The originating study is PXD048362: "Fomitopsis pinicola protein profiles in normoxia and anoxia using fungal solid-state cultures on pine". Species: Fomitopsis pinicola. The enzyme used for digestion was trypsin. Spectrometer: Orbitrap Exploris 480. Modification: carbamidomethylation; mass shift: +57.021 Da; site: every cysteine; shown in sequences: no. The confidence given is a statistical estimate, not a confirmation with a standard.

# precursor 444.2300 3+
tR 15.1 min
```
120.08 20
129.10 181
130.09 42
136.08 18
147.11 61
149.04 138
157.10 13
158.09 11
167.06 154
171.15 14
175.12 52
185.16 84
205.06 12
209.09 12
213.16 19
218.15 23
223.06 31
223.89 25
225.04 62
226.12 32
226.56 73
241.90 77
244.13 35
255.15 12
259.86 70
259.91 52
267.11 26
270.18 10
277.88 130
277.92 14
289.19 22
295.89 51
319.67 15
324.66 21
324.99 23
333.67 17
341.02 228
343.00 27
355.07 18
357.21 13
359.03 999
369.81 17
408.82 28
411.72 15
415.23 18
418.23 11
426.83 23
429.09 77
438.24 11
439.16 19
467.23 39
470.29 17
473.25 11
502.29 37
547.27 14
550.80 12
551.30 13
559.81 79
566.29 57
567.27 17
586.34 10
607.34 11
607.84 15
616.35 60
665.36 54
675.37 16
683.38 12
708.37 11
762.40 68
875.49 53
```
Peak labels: [(175.12, "y1 +R"), (467.23, "y3 +YE"), (566.29, "y4 +V"), (665.36, "y5 +V"), (267.11, "b2 +HE"), (439.16, "b4 +GD"), (333.67, "b6++ +KV"), (158.09, "y1-NH3"), (875.49, "y7-NH3"), (324.66, "b6-H2O++"), (136.08, "Y immonium")]
Assignment: HEGDKVVVYER, probability 90%
Mods: none | Molecular formula: C58H91N17O19 | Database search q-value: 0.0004 | Observed mass: 1329.668 Da | Stretches of unproven order: H1-E2, G3-D4, K5-V6, Y9-E10
Further peaks fit a co-eluting peptide: VLDKLSKEEAAK (3+, m/z 444.26): y1 147.11, b2 213.16, y2 218.15, y3 289.19, y4 418.23, y5 547.27, y6 675.37, y7 762.40